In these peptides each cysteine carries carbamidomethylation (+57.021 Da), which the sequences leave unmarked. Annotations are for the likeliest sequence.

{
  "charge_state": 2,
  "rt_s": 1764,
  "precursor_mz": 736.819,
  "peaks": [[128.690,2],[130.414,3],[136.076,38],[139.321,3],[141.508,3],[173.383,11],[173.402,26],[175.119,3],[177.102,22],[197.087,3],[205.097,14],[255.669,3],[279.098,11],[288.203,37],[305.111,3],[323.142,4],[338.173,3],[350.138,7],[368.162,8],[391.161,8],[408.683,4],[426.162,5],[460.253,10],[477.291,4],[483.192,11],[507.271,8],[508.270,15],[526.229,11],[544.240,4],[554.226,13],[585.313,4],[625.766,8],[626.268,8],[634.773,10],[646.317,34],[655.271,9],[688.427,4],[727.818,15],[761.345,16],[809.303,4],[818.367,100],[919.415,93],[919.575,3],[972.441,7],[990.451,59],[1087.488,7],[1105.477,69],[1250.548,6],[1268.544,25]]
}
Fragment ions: 175.119 = y1 +R, 288.203 = y2 +I, 460.253 = y4 +GD, 646.317 = y6 +GQ[Deamidated], 761.345 = y7 +D, 818.367 = y8 +G, 919.415 = y9 +T, 990.451 = y10 +A, 1105.477 = y11 +D, 1268.544 = y12 +Y, 634.773 = y12^2+, 205.097 = b2 +GF, 368.162 = b3 +Y, 483.192 = b4 +D, 554.226 = b5 +A, 655.271 = b6 +T, 972.441 = y10-H2O, 544.240 = y11-H2O^2+, 625.766 = y12-H2O^2+, 626.268 = y12-NH3^2+, 177.102 = a2, 526.229 = a5, 727.818 = parent-H2O^2+, 279.098 = internal YD, 350.138 = internal YDA, 136.076 = immonium Y
Peptide candidates:
1. GFYDATGDGQ[Deamidated]GDIR [0.95]
Modifications: deamidation on Q10 | Formula: C62H89N17O25 | Monoisotopic mass: 1471.6216 Da | Share of listed intensity explained: 83% | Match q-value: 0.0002 | From protein: maltose alpha-D-glucosyltransferase (treS, A0A0D8FYM6) | Taxon: Ferrimicrobium acidiphilum | Neutral mass: 1471.623 Da | Residues whose order the peaks leave open: G1-F2, G9-Q10, G11-D12

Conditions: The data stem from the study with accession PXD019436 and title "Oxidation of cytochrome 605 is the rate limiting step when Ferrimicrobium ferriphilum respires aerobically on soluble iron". The analysed material came from Ferrimicrobium acidiphilum DSM 19497. Recorded for this sample: run type: fraction series; strain: DSM 19497; material: cells; fraction: basic reverse phase fraction 03. Peptides were generated by digestion with trypsin. MS instrument: Orbitrap Fusion | fragmentation: HCD.